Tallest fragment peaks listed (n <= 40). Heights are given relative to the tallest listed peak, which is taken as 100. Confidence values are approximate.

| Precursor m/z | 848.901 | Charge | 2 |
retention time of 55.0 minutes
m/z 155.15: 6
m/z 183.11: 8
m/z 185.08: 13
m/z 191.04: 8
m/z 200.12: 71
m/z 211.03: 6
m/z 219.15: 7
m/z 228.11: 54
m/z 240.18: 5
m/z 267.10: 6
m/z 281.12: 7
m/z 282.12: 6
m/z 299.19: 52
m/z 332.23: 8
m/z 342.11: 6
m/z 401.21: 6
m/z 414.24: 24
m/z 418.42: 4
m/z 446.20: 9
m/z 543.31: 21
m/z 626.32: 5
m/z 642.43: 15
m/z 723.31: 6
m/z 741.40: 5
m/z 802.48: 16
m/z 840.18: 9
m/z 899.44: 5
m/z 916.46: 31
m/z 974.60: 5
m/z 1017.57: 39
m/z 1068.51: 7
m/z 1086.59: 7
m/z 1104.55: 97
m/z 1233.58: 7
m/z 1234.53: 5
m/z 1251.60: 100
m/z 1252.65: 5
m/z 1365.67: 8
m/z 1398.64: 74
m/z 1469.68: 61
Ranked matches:
#1 NIAFFSTNC[Carbamidomethyl]VEGTAR[Label:13C(6)15N(4)] [confident, 99%]
Modifications: carbamidomethylation on C9 and a heavy SILAC label on R15 | Formula: C66[13C]6H111N17[15N]4O24S | Matched intensity: 88% | Backbone bonds with an ion: 11 of 14 | Protein's organism: Homo sapiens | Observed mass: 1695.787 Da
Marked peaks:
| m/z | ion |
|---|---|
| 185.08 | y1 |
| 414.24 | y4 |
| 543.31 | y5 |
| 642.43 | y6 |
| 802.48 | y7 |
| 916.46 | y8 |
| 1017.57 | y9 |
| 1104.55 | y10 |
| 1251.60 | y11 |
| 626.32 | y11++ |
| 1398.64 | y12 |
| 1469.68 | y13 |
| 228.11 | b2 |
| 299.19 | b3 |
| 446.20 | b4 |
| 899.44 | y8-NH3 |
| 1086.59 | y10-H2O |
| 1233.58 | y11-H2O |
| 211.03 | b2-NH3 |
| 281.12 | b3-H2O |
| 200.12 | a2 |
| 418.42 | a4 |
| 840.18 | p-H2O++ |
| 1252.65 | y11 isotope |

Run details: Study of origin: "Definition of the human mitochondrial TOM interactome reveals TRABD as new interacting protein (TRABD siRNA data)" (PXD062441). Sample: Homo sapiens. Enzymatic digestion was performed using trypsin. Fragmentation by HCD; spectra measured on Orbitrap Ascend. Fragment m/z values are accurate only to about 0.5.